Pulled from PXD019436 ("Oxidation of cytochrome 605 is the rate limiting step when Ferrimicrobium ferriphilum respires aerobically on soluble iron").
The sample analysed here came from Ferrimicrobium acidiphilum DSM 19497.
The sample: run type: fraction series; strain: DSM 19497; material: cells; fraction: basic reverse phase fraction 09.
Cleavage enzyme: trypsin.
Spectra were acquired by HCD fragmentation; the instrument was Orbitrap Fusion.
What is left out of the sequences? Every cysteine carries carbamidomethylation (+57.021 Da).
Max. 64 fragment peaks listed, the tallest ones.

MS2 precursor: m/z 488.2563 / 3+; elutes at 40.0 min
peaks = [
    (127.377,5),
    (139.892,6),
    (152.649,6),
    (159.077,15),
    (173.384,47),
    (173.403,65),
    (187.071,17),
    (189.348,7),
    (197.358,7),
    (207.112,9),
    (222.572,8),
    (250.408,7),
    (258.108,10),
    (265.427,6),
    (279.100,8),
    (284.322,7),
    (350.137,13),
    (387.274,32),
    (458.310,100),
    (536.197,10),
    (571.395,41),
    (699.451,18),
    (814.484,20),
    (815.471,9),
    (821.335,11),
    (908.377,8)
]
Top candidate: DAAYDIDGAIAVLR
Estimated probability: 99%
Other possibilities: nothing close
Chemical formula: C64H103N17O22; Calculated mass: 1461.7464 Da; Cleavages seen: 9 of 13; Source protein: 3,4-dehydroadipyl-CoA semialdehyde dehydrogenase (boxD, A0A0D8FS84); Protein positions: 96-109; Order not fixed by the main ion series: D1-A2, Y4-D5, V12-R14
Fragment ions:
159.077	a_2
187.071	b_2
258.108	b_3
279.100	int YD
350.137	int AYD
387.274	y_3
458.310	y_4
536.197	b_5
571.395	y_5
699.451	y_7
814.484	y_8
821.335	b_8